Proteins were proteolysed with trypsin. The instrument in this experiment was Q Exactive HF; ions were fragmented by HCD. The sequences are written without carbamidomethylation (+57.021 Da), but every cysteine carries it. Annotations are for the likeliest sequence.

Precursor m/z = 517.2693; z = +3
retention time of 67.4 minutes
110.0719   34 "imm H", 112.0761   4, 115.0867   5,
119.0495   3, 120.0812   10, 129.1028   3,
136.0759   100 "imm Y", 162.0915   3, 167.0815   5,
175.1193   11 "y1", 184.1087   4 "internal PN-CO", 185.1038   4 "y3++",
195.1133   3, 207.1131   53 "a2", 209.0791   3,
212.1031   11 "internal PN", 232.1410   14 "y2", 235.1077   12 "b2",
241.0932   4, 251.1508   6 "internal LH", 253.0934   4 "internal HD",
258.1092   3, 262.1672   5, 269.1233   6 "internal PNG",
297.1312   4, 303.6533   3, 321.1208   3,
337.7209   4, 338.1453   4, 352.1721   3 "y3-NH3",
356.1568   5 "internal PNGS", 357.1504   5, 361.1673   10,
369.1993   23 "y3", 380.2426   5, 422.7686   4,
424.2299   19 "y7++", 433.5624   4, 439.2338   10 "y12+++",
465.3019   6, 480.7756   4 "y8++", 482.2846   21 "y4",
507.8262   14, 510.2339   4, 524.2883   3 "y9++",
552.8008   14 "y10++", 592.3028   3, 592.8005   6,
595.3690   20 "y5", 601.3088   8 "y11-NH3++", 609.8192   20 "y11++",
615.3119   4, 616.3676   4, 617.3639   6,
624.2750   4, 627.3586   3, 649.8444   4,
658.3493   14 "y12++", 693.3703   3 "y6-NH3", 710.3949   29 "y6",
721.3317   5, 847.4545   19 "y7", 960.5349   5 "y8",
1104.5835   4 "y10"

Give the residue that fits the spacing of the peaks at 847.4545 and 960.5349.
Gap 113.0804: leucine or isoleucine (L/I), residue mass 113.0841.

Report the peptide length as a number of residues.
It has 14 residues.

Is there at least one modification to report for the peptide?
No, nothing to report.

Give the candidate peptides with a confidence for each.
YAPNGSLHDILHGR, 99%